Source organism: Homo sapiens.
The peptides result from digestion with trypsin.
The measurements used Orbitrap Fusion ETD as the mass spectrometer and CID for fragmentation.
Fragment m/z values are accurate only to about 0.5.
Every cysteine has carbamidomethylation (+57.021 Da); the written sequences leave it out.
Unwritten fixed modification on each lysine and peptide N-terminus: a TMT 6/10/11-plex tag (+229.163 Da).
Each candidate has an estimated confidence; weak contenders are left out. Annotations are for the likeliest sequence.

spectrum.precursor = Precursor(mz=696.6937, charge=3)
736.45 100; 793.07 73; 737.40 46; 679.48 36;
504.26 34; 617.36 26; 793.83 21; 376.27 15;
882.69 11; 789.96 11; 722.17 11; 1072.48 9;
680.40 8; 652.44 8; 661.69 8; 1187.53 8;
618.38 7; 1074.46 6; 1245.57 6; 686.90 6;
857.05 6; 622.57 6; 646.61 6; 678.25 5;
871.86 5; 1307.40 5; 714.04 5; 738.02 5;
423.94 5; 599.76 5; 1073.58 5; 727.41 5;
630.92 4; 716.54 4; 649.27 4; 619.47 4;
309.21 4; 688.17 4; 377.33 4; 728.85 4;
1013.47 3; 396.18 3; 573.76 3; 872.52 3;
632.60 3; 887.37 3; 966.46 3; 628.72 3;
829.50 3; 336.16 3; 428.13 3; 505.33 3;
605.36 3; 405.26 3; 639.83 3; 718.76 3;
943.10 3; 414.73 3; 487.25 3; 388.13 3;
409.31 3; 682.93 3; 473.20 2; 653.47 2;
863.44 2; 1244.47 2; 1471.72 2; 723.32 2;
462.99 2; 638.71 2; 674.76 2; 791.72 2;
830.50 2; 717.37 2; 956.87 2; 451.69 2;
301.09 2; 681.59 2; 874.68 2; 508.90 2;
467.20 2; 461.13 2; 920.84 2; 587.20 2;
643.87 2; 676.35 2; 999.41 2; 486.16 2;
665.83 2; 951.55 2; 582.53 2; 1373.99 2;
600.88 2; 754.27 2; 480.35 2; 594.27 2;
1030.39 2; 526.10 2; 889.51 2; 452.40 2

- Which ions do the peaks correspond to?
  y1 (376.27), y1 13C (377.33), y2 (504.26), y2 13C (505.33), y7^2 (508.90), y3 (617.36), y3 13C (618.38), y4 (716.54), y4 13C (717.37), b10^2 (736.45), b11^2 (793.07), b5 (829.50), b6 (1072.48), b6 13C (1073.58), b7 (1187.53), b8 (1244.47), b10 (1471.72)

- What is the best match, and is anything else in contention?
  LEEDLY[Phospho]DGQVLQK (confidence 99%)

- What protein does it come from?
  Beta-parvin (PARVB, Q9HBI1), residues 111 to 123.

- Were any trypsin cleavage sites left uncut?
  No.